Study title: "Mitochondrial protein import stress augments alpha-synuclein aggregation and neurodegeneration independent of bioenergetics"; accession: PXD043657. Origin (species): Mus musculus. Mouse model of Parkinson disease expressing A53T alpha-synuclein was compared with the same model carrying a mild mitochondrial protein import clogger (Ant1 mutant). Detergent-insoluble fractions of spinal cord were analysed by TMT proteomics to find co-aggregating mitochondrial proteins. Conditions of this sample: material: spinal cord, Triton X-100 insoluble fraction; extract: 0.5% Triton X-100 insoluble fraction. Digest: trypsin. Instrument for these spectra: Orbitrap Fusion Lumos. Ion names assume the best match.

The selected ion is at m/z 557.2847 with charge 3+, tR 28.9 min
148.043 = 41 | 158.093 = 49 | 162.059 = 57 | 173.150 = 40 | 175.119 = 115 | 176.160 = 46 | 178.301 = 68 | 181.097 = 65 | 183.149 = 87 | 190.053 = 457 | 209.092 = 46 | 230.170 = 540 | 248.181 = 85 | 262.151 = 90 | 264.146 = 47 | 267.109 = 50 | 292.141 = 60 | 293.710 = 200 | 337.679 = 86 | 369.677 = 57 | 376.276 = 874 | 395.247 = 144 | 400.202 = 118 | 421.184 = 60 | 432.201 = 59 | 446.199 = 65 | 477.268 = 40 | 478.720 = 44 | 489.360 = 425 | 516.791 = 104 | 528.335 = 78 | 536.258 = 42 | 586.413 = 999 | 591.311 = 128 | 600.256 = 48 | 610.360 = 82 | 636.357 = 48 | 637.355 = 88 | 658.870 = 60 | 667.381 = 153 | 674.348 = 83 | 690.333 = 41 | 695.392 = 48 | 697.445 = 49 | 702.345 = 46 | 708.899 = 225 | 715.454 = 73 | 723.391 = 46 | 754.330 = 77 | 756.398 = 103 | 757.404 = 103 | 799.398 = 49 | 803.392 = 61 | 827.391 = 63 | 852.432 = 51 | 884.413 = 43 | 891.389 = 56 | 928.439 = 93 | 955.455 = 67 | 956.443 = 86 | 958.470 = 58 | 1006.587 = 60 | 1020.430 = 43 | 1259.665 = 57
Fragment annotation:
| m/z | ion |
|---|---|
| 376.276 | y_1+ |
| 489.360 | y_2+ |
| 586.413 | y_3+ |
| 293.710 | y_3++ |
| 715.454 | y_4+ |
| 1006.587 | y_7+ |
| 610.360 | y_9++ |
| 667.381 | y_10++ |
| 190.053 | b_1+ |
| 697.445 | y_4-H2O+ |
| 658.870 | y_10-NH3++ |
| 600.256 | b_5-CH4SO+ |
| 754.330 | b_7-CH4SO+ |
| 891.389 | b_8-CH4SO+ |
| 1020.430 | b_9-CH4SO+ |
| 162.059 | a_1+ |
| 267.109 | int. HE |
| 292.141 | int. PGH |
| 421.184 | int. PGHE |
| 230.170 | whole tag |
Match: (+42.01)-M(+15.99)M(+15.99)NGRPGHEPLK(+229.16), very high
Modifications: acetylation on the N-terminus, oxidation on M1, oxidation on M2 and a TMT 6/10/11-plex tag on K12 | Formula: C67[13C]4H117N20[15N]O21S2 | Calculated monoisotopic mass: 1668.8279 Da | Precursor mass error: +2.6 ppm | Explained intensity: 58% | Organism: Mus musculus | Order not shown by the fragments: G4-R5, P6-H8